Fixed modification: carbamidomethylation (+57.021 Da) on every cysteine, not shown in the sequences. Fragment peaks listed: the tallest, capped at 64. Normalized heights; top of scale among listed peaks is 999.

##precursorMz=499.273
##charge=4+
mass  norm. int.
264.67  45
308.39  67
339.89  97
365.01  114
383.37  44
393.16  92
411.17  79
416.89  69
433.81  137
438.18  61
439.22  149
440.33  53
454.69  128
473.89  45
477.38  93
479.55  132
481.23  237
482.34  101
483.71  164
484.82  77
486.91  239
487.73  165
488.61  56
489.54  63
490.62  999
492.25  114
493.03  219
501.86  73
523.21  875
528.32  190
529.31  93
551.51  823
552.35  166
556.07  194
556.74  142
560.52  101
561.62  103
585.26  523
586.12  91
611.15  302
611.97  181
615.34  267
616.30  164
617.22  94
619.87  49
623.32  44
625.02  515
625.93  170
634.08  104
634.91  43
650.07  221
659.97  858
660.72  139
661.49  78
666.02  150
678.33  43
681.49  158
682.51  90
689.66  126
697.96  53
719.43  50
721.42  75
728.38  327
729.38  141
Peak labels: y4 = 528.32, y4^2 = 264.67, y5 = 615.34, y6 = 728.38, y11^2 = 650.07, y13^3 = 523.21, y15^3 = 585.26, b10^2 = 560.52, b11^2 = 634.08, b6-H2O = 678.33, b10-H2O^2 = 551.51, b11-H2O^2 = 625.02, y6 isotope = 729.38
Putative peptide: QLSVMHPINVFLSPHFK - very strong
Modified residues: none
Theoretical neutral mass: 1993.0608 Da
Intensity explained: 36%
Backbone bonds with an ion: 7 of 16
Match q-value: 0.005
Precursor neutral mass: 1993.063 Da

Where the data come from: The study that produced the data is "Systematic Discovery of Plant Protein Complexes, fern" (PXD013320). Derived from Ceratopteris richardii. Proteolytic enzyme: trypsin. The instrument used was Orbitrap Fusion. Fragment masses are of low resolution, good to about 0.5 m/z.